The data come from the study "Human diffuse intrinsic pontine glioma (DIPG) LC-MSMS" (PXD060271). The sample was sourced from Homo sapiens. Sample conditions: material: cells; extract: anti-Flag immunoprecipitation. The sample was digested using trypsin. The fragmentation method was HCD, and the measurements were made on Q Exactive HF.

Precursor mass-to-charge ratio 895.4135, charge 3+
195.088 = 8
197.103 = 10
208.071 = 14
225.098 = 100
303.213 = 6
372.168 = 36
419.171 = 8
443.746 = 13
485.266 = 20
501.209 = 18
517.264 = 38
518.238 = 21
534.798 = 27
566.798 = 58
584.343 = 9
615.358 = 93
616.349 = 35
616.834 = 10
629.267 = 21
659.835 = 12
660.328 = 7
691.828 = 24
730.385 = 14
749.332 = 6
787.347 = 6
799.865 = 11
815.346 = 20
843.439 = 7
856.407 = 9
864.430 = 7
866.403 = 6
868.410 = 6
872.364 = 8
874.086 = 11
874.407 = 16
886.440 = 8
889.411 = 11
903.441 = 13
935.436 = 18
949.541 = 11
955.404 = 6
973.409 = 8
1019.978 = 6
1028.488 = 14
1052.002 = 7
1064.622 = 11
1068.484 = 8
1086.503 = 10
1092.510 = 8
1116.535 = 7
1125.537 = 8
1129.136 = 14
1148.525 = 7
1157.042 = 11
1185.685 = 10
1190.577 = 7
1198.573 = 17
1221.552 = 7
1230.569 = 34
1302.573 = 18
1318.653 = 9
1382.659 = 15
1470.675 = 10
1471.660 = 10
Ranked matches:
  SHFEQWGTLTDC[+47.9847]VVM[+15.9949]RDPNTKR, 0.85
  other, 0.15
PTMs: trioxidation on C12 and oxidation on M15 | Calculated monoisotopic mass: 2683.2119 Da | Error: +2.5 ppm | Matched intensity: 77% | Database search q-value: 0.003 | Order taken from the database: T10-D11, C12-V13, P18-T20, K21-R22
Peak identities: 197.103 (a2) | 225.098 (b2) | 303.213 (y2) | 372.168 (b3) | 419.171 (int. M[+15.9949]RD) | 443.746 (y7^2) | 485.266 (y8-64^2) | 501.209 (b4) | 517.264 (y8^2) | 518.238 (int. VM[+15.9949]RD) | 534.798 (y9-64^2) | 566.798 (y9^2) | 615.358 (y5) | 629.267 (b5) | 659.835 (y11-64^2) | 691.828 (y11^2) | 730.385 (y6) | 787.347 (a6) | 799.865 (y13^2) | 815.346 (b6) | 856.407 (y14^2) | 866.403 (y21^3) | 872.364 (b7) | 889.411 (precursor-18^3) | 903.441 (y16-64^2) | 935.436 (y16^2) | 955.404 (b8-18) | 973.409 (b8) | 1019.978 (y17-17^2) | 1028.488 (y17^2) | 1068.484 (b9-18) | 1086.503 (b9) | 1092.510 (y18^2) | 1148.525 (y19-17^2) | 1157.042 (y19^2) | 1198.573 (y20-64^2) | 1221.552 (y20-18^2) | 1230.569 (y20^2) | 1302.573 (b11) | 1318.653 (y11-64) | 1382.659 (y11)